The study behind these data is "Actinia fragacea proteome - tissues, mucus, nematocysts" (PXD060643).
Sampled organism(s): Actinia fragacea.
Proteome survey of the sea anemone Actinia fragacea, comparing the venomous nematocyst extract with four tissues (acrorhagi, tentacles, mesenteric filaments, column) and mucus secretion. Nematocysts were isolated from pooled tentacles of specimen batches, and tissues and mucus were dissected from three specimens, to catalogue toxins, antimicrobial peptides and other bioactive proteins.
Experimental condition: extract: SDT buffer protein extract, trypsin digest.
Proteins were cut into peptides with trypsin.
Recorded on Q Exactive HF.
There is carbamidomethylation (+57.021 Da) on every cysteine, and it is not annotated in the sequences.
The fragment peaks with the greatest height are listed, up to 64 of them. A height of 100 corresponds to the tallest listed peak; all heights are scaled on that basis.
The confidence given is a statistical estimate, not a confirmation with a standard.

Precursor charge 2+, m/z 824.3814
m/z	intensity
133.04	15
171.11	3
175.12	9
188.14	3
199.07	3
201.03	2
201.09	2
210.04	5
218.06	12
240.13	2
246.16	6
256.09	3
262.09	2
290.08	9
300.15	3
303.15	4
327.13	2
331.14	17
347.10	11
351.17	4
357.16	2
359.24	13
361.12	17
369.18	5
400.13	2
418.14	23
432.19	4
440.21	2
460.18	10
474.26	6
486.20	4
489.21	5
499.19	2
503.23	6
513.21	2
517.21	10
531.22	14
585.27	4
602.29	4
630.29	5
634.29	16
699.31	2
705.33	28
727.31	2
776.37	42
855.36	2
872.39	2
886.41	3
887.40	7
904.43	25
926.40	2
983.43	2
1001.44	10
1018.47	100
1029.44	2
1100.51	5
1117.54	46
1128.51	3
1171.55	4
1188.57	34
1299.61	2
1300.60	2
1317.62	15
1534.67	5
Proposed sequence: IGCEAVNQAACDLAR
Certainty: confident
Calculated mass: 1646.7505 Da; Precursor mass error: -1.4 ppm; Intensity explained: 89%; Backbone bonds with an ion: 14 of 14; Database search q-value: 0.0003; From protein: Betaine--homocysteine S-methyltransferase 1-like isoform X1 (LOC116297504, A0A6P8I1E8); Precursor neutral mass: 1646.748 Da; Order not shown by the fragments: none
Fragment matches: y9 at 1018.47, y10 at 1117.54, y7 at 776.37, y11 at 1188.57, y6 at 705.33, y8 at 904.43, internal GCEA at 418.14, internal CEA at 361.12, b3 at 331.14, y5 at 634.29, y12 at 1317.62, C(cam) immonium at 133.04, b5 at 531.22, y3 at 359.24, internal GC at 218.06, internal GCE at 347.10, y9-NH3 at 1001.44, b4 at 460.18, internal CE at 290.08, y1 at 175.12, y8-NH3 at 887.40, y4 at 474.26, y2 at 246.16, a5 at 503.23, b6 at 630.29, y10-NH3 at 1100.51, y14 at 1534.67, a3 at 303.15, y11-NH3 at 1171.55, a4 at 432.19, a6 at 602.29, internal EAV at 300.15, b2 at 171.11, y8-H2O at 886.41, b7-NH3 at 727.31, internal CE-CO at 262.09, b5-H2O at 513.21, b8 at 872.39, internal EA at 201.09, y12-NH3 at 1300.60, b8-NH3 at 855.36, b9-NH3 at 926.40, y12-H2O at 1299.61